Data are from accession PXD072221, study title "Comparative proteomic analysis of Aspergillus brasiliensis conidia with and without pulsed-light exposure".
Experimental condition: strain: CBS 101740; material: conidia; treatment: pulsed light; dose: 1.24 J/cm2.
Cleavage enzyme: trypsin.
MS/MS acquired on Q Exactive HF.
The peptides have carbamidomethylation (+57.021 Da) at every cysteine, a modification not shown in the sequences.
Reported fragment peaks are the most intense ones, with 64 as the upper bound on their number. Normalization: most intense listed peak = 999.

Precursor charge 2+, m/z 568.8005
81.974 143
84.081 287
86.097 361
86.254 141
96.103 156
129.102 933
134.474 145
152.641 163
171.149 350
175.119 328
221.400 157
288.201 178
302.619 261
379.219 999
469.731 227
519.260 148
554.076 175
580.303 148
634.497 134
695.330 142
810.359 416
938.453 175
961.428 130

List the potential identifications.
VVKDDYELR (0.99)

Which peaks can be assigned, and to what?
84.081 imm(K-17), 86.097 imm(L/I), 171.149 a2, 175.119 y1, 288.201 y2, 469.731 y7^2+, 519.260 y8^2+, 580.303 y4, 695.330 y5, 810.359 y6, 938.453 y7

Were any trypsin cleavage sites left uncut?
1, namely after K3.

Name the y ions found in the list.
y1, y2, y4, y5, y6, y7 and y8.

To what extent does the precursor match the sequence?
Computed m/z 568.8009, giving -0.8 ppm error.